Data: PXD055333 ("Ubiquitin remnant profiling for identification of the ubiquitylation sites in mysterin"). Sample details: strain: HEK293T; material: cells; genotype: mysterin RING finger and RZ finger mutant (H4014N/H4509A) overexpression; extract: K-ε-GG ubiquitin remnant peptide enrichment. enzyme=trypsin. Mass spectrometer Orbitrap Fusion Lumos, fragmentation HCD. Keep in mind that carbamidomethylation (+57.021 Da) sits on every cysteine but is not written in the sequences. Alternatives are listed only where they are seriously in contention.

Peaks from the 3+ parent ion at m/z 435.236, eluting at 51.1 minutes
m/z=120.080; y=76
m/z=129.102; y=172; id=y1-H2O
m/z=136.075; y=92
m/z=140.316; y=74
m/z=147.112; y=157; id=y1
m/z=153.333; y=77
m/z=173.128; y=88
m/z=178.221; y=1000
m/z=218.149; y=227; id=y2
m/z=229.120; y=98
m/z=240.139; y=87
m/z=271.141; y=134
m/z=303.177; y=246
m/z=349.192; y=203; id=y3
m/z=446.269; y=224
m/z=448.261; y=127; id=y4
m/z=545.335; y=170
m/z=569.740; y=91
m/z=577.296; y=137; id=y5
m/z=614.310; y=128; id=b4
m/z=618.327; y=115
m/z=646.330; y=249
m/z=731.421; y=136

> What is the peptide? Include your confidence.
LK[GG]EEIEVMAK
Probability correct: 0.99
Also possible: -